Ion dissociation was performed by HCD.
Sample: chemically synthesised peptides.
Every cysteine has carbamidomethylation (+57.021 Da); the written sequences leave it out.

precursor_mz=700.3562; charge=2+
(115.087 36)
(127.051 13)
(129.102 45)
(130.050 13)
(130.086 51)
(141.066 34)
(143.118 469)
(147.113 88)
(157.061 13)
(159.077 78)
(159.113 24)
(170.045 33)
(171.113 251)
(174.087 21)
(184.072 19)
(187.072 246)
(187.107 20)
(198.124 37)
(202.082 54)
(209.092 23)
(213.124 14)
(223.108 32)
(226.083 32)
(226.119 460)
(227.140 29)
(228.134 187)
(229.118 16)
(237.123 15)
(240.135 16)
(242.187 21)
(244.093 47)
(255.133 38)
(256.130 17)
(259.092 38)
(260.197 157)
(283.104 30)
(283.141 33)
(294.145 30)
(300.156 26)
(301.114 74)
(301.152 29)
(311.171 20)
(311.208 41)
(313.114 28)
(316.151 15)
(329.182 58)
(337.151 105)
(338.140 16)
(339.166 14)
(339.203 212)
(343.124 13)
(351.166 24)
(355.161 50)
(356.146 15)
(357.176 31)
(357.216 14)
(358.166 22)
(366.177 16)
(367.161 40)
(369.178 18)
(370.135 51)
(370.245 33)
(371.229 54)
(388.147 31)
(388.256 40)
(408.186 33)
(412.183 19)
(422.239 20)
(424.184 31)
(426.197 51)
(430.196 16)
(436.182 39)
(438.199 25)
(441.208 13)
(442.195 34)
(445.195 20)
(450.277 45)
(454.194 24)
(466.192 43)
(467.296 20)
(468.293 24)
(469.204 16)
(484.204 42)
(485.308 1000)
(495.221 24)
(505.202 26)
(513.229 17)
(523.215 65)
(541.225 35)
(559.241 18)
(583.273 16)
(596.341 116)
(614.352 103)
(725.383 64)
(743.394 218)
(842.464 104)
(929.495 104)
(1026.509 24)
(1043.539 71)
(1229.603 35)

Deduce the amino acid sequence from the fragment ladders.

The precursor at m/z 700.3562, charge 2+, has a neutral mass of 1398.698 Da.

y ions in order from the C-terminus, measured from water plus a proton (19.018):
y1 147.113: +128.095 = K
y2 260.197: +113.084 = L/I
y3 388.256: +128.059 = Q
y4 485.308: +97.052 = P
y5 614.352: +129.044 = E
y6 743.394: +129.042 = E
y7 842.464: +99.070 = V
y8 929.495: +87.031 = S
y9 1043.539: +114.044 = N
y? 1229.603: +186.064 = possibly W, or A + D, or E + G (order not shown)
End of the y ladder to MH+: 170.10 = possibly A + V, or G + L/I (order not shown)

b-ion ladder, read starting at the N-terminus, from a single proton (1.007):
b2 171.113: +170.106 = possibly A + V, or G + L/I (order not shown)
b3 228.134: +57.021 = G
b4 357.176: +129.042 = E

These singly charged ions give only part of the sequence: [170.106 Da]GENSVEEPQLK. Any L could be I.

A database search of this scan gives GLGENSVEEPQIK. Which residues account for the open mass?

Gap 170.106 -> GL (170.106)
Its calculated mass is 1398.699 Da, and the precursor gives 1398.698.

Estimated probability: 0.99
Assignments: y1-H2O at 129.10, y1-NH3 at 130.09, a2 at 143.12, y1 at 147.11, GE-CO internal at 159.08, SV-CO internal at 159.11, b2 at 171.11, NS-CO internal at 174.09, NS-H2O internal at 184.07, GE internal at 187.07, SV internal at 187.11, PQ-CO internal at 198.12, NS internal at 202.08, EN-H2O internal at 226.08, PQ internal at 226.12, b3 at 228.13, VE internal at 229.12, y2-H2O at 242.19, EN internal at 244.09, EE internal at 259.09, y2 at 260.20, GEN-H2O internal at 283.10, NSV-H2O internal at 283.14, LGE internal at 300.16, GEN internal at 301.11, NSV internal at 301.15, SVE internal at 316.15, a4 at 329.18, EPQ-H2O internal at 337.15, b4-H2O at 339.17, PQI internal at 339.20, EPQ internal at 355.16, EEP internal at 356.15, b4 at 357.18, y3-H2O at 370.25, y3-NH3 at 371.23, GENS internal at 388.15, y3 at 388.26, ENSV internal at 430.20, SVEE internal at 445.20, b5-NH3 at 454.19, y4-H2O at 467.30, EEPQ internal at 484.20, y4 at 485.31, b6-NH3 at 541.23, y5-H2O at 596.34, y5 at 614.35, y6-H2O at 725.38, y6 at 743.39, y7 at 842.46, y8 at 929.50, y9-NH3 at 1026.51, y9 at 1043.54, y11 at 1229.60